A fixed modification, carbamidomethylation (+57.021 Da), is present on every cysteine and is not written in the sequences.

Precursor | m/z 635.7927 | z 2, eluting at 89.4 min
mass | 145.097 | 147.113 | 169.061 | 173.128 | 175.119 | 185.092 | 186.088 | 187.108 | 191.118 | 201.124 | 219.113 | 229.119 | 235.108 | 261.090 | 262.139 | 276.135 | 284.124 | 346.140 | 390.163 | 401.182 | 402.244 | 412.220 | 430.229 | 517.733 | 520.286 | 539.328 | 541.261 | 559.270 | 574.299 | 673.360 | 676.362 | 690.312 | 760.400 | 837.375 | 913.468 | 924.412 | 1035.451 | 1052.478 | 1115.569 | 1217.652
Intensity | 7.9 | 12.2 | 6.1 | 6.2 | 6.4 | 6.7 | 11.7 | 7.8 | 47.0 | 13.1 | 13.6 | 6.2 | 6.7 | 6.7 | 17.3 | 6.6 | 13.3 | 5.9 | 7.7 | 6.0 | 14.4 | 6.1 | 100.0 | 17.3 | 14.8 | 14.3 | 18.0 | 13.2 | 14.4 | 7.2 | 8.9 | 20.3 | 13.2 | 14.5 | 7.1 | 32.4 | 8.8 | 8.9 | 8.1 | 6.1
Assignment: AFQSFMEPADK (confidence 0.99)
Modified residues: none
Precursor error: +0.7 ppm
Intensity explained: 64%
Backbone bonds with an ion: 8 of 10
Fragment assignments: 430.229 y4, 191.118 a2, 924.412 y8, 690.312 y6, 541.261 y5-H2O, 517.733 y9-H2O++, 262.139 y2, 837.375 y7, 219.113 b2, 284.124 int(PAD), 559.270 y5, 147.113 y1, 1052.478 y9, 1035.451 y9-NH3, 235.108 int(SF), 261.090 int(ME), 276.135 int(FQ), 412.220 y4-H2O

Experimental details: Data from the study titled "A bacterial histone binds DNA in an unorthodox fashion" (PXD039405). Conditions of this sample: organism: Bdellovibrio bacteriovorus; material: cells; extract: whole cell extract; method: Q Exactive, HCD, 120 min gradient. enzyme=trypsin. Method used for fragmentation: HCD.